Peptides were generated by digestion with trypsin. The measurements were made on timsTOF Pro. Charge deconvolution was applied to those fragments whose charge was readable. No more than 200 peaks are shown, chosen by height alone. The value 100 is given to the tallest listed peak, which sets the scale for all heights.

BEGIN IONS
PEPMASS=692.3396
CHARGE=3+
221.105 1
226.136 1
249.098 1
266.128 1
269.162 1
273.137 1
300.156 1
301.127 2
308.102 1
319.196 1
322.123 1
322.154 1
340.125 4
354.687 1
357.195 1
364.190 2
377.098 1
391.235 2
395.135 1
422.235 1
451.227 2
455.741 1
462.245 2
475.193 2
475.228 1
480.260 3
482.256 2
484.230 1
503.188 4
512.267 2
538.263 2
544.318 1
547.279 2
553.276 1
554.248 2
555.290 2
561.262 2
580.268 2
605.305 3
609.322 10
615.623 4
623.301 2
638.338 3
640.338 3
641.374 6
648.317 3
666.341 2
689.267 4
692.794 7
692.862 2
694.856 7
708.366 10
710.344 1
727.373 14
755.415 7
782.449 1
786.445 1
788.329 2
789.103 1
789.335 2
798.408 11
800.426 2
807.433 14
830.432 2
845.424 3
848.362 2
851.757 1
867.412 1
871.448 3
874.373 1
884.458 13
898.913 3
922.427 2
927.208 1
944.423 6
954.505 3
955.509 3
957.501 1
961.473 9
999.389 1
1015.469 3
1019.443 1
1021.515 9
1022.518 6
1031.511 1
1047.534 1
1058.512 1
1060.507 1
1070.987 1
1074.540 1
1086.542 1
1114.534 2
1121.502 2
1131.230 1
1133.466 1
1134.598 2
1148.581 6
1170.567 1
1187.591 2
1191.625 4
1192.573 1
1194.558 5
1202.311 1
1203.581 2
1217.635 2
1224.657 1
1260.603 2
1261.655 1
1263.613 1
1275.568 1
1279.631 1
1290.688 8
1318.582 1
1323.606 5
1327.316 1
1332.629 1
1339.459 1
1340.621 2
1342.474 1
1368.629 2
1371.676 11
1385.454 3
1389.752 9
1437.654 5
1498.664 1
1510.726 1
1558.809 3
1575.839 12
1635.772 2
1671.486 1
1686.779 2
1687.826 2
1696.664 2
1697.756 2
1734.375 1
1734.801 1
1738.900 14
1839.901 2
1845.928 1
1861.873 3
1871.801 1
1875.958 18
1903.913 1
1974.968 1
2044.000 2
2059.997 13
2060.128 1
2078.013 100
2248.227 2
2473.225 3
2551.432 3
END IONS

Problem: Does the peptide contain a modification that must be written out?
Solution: The answer is yes: carbamidomethylation on C9.

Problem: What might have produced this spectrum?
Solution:
#1 TIQHVEVFC(cam)YASQDLHK (99%)

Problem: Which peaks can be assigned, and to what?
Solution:
b6(2+) 354.687
y6(2+) 364.190
b4-H2O 462.245
b4 480.260
y5 640.338
b6 708.366
y6-NH3 710.344
y6 727.373
y7 798.408
b7 807.433
y15-NH3(2+) 922.427
b8 954.505
b8 iso1 955.509
y8 961.473
a9 1086.542
b9 1114.534
y9 1121.502